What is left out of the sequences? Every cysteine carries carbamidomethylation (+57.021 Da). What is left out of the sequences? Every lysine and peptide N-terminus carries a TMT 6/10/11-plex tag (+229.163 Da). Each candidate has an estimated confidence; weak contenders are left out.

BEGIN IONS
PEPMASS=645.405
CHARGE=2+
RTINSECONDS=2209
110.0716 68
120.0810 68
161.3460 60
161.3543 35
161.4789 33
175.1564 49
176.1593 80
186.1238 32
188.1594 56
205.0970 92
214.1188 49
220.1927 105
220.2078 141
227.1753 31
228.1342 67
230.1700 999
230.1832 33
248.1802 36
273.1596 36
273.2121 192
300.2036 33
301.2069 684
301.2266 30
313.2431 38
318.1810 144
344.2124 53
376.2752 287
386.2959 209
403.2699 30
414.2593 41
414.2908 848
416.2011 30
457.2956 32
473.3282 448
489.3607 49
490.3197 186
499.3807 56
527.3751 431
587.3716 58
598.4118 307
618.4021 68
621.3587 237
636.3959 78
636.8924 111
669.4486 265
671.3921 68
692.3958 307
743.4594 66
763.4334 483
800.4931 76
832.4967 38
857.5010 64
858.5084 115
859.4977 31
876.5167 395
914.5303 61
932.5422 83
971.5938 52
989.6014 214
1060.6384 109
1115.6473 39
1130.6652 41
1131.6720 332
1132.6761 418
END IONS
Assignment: AIIAAMNK
Confidence: 99%
Calculated monoisotopic mass: 1288.7943 Da
Backbone bonds with an ion: 7 of 7
Protein match: Protease (DQK91_14170, A0A6P1ZHW7)
Location: 167-174
Order not fixed by the main ion series: none
Fragment assignments:
227.1753	internal II
230.1700	tag ion
273.2121	a1
301.2069	b1
376.2752	y1
386.2959	a2
414.2908	b2
490.3197	y2
499.3807	a3
527.3751	b3
598.4118	b4
621.3587	y3
636.3959	precursor-H2O²⁺
636.8924	precursor-NH3²⁺
669.4486	b5
692.3958	y4
763.4334	y5
800.4931	b6
859.4977	y6-NH3
876.5167	y6
914.5303	b7
989.6014	y7

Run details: The analysed material came from Oceanidesulfovibrio marinus. Recorded for this sample: run type: fraction series; strain: CS1; material: cells. Enzymatic digestion was performed using trypsin. Precursors were fragmented using HCD; instrument: Q Exactive Plus.